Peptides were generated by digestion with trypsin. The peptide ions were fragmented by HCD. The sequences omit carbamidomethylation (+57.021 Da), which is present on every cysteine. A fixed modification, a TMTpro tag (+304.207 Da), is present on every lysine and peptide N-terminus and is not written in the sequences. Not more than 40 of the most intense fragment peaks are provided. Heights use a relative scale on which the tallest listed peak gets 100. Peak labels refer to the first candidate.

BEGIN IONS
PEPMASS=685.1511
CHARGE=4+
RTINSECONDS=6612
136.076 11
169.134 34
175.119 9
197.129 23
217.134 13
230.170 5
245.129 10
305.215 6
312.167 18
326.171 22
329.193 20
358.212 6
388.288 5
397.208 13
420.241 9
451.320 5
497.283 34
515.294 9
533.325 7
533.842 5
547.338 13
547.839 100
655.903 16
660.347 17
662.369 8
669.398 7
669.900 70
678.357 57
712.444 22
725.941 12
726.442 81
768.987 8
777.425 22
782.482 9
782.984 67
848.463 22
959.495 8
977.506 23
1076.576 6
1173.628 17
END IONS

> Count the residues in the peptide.
Peptide length = 19 residues.

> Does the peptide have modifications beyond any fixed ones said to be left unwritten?
No reportable modification.

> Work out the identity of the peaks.
136.076 imm. Y, 169.134 int PV-28, 175.119 y1, 197.129 int PV, 217.134 int PF-28, 245.129 int PF, 305.215 whole tag, 312.167 y3-17, 326.171 int PVE, 329.193 y3, 358.212 int PFL, 397.208 int PVEA, 420.241 b1, 497.283 y5-18, 515.294 y5, 533.325 b2, 547.839 b4^2, 660.347 y6-18, 662.369 b3, 669.900 b6^2, 678.357 y6, 726.442 b7^2, 777.425 y7, 782.984 b8^2, 848.463 y8, 959.495 y9-18, 977.506 y9, 1076.576 y10, 1173.628 y11

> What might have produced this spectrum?
DLEKPFLLPVEAVYSVPGR
Confidence: 0.99

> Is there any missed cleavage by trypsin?
None present.

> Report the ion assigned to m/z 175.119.
The peak at m/z 175.119 is assigned to y1, which represents the last residue (R), charge 1+.

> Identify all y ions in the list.
y1, y3, y5, y6, y7, y8, y9, y10 and y11.

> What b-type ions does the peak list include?
b1, b2, b3, b4, b6, b7 and b8.